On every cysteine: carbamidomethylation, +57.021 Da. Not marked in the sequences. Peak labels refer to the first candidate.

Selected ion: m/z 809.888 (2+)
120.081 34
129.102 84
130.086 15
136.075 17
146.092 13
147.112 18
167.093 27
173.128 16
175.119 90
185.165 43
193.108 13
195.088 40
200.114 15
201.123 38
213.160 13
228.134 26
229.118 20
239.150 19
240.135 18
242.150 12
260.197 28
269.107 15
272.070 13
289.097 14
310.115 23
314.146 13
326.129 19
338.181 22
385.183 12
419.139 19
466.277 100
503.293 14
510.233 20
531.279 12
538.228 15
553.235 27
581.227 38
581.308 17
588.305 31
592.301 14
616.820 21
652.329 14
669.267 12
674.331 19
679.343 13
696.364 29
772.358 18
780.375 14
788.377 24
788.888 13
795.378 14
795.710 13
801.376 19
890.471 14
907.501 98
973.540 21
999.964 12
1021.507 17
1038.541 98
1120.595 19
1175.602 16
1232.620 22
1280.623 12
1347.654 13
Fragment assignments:
  175.12 y(1)
  338.18 y(2)
  466.28 y(3)
  581.31 y(4)
  907.50 y(7)
  1038.54 y(8)
  1175.60 y(9)
  588.31 y(9)^2+
  1232.62 y(10)
  616.82 y(10)^2+
  1347.65 y(11)
  674.33 y(11)^2+
  581.23 b(5)
  890.47 y(7)-NH3
  1021.51 y(8)-NH3
  553.24 a(5)
  801.38 precursor-NH3^2+
  167.09 int. GH-CO
  195.09 int. GH
  201.12 int. ID-CO
  228.13 int. NL
  229.12 int. ID
  269.11 int. HM
  310.12 int. DGH
  326.13 int. GHM
  136.08 imm Y
Top hit: (carb)-DIDGHMVNLDKYR
How sure: confident, 99%
PTMs: carbamylation on the N-terminus
Theoretical neutral mass: 1617.7569 Da
Cleavages seen: 9 of 12
Neutral mass: 1617.761 Da

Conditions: Origin (species): Homo sapiens. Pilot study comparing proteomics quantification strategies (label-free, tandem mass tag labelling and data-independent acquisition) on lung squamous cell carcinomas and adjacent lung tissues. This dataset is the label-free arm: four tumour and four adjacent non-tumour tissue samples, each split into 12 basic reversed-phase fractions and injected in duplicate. Experimental condition: material: lung tissue; clinical group: lung squamous cell carcinoma tumor; method: label-free LC-MS/MS, Q Exactive, basic reversed-phase fractionation; fraction: bRPLC fraction 12. Peptides were produced with trypsin as the protease. The fragments were produced by HCD.